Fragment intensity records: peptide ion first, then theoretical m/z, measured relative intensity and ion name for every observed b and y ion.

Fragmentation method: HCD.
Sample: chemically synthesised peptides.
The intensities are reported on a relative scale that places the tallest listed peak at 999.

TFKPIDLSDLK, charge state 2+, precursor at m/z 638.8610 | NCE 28
147.1128 60 (y1)
249.1234 120 (b2)
260.1969 230 (y2)
375.2238 20 (y3)
377.2183 60 (b3)
450.7555 40 (y8²⁺)
462.2558 30 (y4)
474.2711 10 (b4)
514.8030 460 (y9²⁺)
575.3399 90 (y5)
587.3552 10 (b5)
588.3372 30 (y10²⁺)
690.3668 40 (y6)
702.3821 30 (b6)
803.4509 30 (y7)
815.4662 10 (b7)
900.5037 999 (y8)
1017.5251 90 (b9)
1028.5986 110 (y9)
1130.6093 20 (b10)

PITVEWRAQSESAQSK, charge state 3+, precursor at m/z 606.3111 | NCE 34
147.1128 240 (y1)
211.1441 270 (b2)
234.1448 400 (y2)
312.1918 150 (b3)
362.2034 90 (y3)
411.2602 20 (b4)
433.2405 70 (y4)
520.2725 110 (y5)
540.3028 10 (b5)
546.2756 20 (y10²⁺)
639.3153 260 (y11²⁺)
649.3151 30 (y6)
692.8464 20 (b12²⁺)
703.8366 200 (y12²⁺)
736.3472 60 (y7)
753.3708 180 (y13²⁺)
803.8947 999 (y14²⁺)
860.4366 280 (y15²⁺)
864.4058 20 (y8)
935.4429 40 (y9)
1277.6233 20 (y11)
1406.6659 20 (y12)
1505.7343 10 (y13)

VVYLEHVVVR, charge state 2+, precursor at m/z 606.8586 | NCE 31
175.1190 150 (y1)
199.1441 410 (b2)
274.1874 40 (y2)
305.1952 140 (y5²⁺)
362.2074 220 (b3)
369.7165 90 (y6²⁺)
373.2558 110 (y3)
426.2585 210 (y7²⁺)
472.3242 190 (y4)
475.2915 30 (b4)
507.7902 849 (y8²⁺)
557.3244 240 (y9²⁺)
604.3341 20 (b5)
609.3831 519 (y5)
738.4257 669 (y6)
741.3930 90 (b6)
840.4614 80 (b7)
851.5098 490 (y7)
939.5298 20 (b8)
1014.5731 999 (y8)
1113.6415 60 (y9)